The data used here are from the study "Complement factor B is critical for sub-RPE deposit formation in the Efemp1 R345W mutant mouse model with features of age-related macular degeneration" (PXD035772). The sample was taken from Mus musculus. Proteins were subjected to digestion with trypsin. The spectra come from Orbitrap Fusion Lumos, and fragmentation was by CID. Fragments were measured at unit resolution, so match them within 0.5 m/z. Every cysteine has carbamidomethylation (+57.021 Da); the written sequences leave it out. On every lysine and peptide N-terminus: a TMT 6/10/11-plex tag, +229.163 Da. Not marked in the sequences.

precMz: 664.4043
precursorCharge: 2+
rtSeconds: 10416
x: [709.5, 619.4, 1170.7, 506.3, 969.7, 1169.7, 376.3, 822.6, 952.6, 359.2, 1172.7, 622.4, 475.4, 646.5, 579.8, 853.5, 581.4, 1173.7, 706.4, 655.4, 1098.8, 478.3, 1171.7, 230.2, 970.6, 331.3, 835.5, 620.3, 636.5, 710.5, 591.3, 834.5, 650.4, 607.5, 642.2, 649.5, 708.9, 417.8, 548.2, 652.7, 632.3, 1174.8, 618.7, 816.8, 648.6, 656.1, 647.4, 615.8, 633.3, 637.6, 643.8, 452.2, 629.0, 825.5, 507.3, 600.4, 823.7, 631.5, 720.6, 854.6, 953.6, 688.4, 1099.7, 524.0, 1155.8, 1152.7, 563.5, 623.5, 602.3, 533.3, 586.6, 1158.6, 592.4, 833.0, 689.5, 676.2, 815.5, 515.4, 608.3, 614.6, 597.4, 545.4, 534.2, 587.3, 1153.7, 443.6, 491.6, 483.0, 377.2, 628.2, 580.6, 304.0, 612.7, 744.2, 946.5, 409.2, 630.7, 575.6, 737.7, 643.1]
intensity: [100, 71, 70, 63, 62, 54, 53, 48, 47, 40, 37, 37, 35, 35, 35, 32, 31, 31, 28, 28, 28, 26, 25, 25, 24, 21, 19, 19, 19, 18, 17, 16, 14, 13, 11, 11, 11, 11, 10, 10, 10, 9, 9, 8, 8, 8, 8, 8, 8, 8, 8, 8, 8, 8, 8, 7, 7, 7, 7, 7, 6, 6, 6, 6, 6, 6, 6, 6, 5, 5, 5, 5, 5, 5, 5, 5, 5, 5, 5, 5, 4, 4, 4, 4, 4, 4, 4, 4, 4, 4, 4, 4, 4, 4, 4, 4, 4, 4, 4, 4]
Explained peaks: 376.3: y1 +K; 475.4: y2 +V; 622.4: y3 +F; 709.5: y4 +S; 822.6: y5 +I; 969.7: y6 +F; 359.2: b1 +E; 506.3: b2 +F; 619.4: b3 +I; 706.4: b4 +S; 853.5: b5 +F; 952.6: b6 +V; 688.4: b4-H2O; 835.5: b5-H2O; 331.3: a1; 478.3: a2; 591.3: a3; 825.5: a5; 655.4: prec-H2O^2; 377.2: y1 isotope; 507.3: b2 isotope; 620.3: b3 isotope; 623.5: y3 isotope; 710.5: y4 isotope; 823.7: y5 isotope; 854.6: b5 isotope; 953.6: b6 isotope; 970.6: y6 isotope
Peptide matches: {"EFISFVK": "99%"}
Modifications: only the fixed ones
Theoretical neutral mass: 1326.7953 Da
Share of listed intensity explained: 52%
Organism: Mus musculus
Order taken from the database: none